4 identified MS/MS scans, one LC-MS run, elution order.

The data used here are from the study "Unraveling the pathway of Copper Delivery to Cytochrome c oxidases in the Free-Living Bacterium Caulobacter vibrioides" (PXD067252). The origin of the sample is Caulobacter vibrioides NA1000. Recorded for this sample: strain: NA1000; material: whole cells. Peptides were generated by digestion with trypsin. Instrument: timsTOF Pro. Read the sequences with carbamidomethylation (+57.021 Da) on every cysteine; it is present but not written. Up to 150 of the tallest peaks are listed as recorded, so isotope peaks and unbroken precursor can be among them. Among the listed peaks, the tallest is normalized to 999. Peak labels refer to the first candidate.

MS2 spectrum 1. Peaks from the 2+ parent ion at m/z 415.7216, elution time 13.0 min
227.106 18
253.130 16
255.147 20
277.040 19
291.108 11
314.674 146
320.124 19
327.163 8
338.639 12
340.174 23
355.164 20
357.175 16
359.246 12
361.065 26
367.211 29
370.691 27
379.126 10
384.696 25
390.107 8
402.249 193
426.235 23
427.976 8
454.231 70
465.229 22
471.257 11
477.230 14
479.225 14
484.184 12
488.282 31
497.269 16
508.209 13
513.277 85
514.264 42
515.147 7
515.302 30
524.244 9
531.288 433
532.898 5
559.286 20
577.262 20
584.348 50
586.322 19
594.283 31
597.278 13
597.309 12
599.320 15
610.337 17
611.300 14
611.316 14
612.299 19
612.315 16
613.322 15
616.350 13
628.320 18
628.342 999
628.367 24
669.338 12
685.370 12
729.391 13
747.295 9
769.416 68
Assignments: 402.249 y3; 531.288 y4; 628.342 y5; 314.674 y5^2; 729.391 y6; 513.277 y4-H2O; 514.264 y4-NH3; 610.337 y5-H2O; 611.316 y5-NH3; 355.164 int(PEQ); 357.175 int(EQV); 454.231 int(PEQV)
ID: TTPEQVR
Conf.: 0.99

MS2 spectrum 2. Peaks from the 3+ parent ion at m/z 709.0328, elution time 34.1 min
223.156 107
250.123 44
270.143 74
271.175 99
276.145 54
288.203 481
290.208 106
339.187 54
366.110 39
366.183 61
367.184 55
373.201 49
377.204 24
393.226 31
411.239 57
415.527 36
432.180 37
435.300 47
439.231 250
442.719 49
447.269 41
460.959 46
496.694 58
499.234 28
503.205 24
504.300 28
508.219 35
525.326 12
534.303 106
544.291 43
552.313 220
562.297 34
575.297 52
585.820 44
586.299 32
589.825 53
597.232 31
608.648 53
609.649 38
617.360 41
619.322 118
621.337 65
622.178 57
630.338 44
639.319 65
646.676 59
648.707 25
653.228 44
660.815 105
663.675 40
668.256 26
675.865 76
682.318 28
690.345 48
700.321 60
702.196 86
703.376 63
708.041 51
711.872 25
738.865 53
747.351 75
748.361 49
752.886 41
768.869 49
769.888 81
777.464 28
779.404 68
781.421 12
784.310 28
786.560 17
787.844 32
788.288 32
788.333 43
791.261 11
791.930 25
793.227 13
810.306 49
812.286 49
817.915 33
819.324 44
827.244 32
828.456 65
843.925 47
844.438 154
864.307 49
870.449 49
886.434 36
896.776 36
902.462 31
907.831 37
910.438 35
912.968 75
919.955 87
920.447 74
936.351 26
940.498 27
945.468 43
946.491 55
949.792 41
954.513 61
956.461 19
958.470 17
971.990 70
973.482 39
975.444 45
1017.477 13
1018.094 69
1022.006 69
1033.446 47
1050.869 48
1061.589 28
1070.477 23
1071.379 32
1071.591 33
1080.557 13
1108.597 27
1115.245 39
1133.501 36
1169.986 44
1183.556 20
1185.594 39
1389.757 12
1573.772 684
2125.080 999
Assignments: 288.203 y2; 690.345 y6; 747.351 y7; 442.719 y8^2; 1070.477 y10; 1183.556 y11; 660.815 y12^2; 738.865 y14^2; 1573.772 y15; 843.925 y16^2; 608.648 y17^3; 439.231 b4; 552.313 b5; 585.820 b11^2; 621.337 b12^2; 271.175 y2-NH3; 534.303 b5-H2O; 910.438 b18-H2O^2; 411.239 a4; 2125.080 p; 619.322 int(PGVHID); 748.361 y7+i
ID: TSIHLPGVHIDAHGDTADIR
Conf.: 0.90

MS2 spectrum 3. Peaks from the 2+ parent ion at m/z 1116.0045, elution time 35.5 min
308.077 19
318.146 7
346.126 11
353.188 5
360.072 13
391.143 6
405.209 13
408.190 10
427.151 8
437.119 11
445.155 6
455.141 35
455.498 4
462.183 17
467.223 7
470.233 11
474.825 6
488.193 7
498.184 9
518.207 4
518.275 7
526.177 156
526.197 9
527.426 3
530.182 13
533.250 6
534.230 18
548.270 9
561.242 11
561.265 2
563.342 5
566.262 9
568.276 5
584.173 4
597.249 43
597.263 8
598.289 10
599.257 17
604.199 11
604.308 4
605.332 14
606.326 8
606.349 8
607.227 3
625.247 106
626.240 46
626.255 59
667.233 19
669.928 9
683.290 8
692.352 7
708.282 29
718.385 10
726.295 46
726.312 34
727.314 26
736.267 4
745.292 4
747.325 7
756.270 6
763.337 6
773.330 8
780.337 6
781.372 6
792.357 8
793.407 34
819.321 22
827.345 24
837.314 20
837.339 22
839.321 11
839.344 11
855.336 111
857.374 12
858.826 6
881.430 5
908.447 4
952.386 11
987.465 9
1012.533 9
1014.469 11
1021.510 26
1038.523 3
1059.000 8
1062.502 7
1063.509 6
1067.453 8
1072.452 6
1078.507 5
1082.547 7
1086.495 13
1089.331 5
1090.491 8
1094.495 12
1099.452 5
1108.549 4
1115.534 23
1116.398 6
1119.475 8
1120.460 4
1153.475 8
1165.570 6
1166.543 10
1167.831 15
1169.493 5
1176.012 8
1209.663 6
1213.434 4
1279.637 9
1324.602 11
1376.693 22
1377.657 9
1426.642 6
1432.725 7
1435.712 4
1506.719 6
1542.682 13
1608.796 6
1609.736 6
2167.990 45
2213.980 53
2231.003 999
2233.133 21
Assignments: 405.209 y3; 605.332 y5; 692.352 y6; 793.407 y7; 908.447 y8; 1021.510 y9; 1165.570 y11; 308.077 b2; 455.141 b3; 526.177 b4; 625.247 b5; 726.295 b6; 855.336 b7; 952.386 b8; 1153.475 b10; 391.143 b3-CH4SO; 462.183 b4-CH4SO; 607.227 b5-H2O; 708.282 b6-H2O; 837.339 b7-H2O; 427.151 a3; 498.184 a4; 597.249 a5; 827.345 a7; 2231.003 p; 626.255 b5+i
ID: M(+15.99)CFAVTEPNSGLDTSSLETR
Conf.: 0.99

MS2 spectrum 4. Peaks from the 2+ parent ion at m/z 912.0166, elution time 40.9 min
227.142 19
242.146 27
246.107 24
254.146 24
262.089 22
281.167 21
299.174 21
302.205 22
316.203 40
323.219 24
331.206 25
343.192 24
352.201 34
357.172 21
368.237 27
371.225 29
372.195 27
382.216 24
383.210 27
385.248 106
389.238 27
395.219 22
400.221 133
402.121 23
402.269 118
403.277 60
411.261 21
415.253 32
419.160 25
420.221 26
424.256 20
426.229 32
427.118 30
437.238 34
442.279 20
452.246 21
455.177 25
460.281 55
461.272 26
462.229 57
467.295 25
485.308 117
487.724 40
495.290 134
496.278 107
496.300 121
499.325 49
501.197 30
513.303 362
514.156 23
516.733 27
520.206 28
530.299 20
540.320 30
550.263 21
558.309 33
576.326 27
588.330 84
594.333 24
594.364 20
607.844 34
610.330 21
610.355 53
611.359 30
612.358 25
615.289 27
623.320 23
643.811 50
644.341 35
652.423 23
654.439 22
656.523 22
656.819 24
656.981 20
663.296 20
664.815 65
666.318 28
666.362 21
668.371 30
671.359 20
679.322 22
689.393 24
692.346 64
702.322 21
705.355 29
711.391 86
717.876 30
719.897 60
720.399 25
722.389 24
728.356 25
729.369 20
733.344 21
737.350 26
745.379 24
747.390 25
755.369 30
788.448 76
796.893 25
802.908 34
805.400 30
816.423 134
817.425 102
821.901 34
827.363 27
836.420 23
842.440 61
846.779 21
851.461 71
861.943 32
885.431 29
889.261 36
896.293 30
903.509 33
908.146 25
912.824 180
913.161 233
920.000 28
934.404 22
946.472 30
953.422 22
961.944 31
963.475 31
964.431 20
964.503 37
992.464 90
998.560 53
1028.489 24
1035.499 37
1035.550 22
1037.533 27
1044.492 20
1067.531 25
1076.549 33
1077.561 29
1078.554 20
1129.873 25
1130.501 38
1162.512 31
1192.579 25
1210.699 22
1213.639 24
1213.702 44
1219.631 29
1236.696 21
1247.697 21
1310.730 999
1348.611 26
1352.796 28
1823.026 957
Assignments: 389.238 y3; 460.281 y4; 588.330 y5; 788.448 y7; 1310.730 y12; 719.897 y13^2; 385.248 b4; 513.303 b5; 610.355 b6; 371.225 y3-H2O; 711.391 y13-NH3^2; 495.290 b5-H2O; 496.278 b5-NH3; 689.393 b7-H2O; 485.308 a5; 903.509 p-NH3^2; 1823.026 p; 400.221 int(GITQ); 611.359 b6+i; 720.399 y13^2+i
ID: LGITQPPLSQSIQALEK
Conf.: 0.90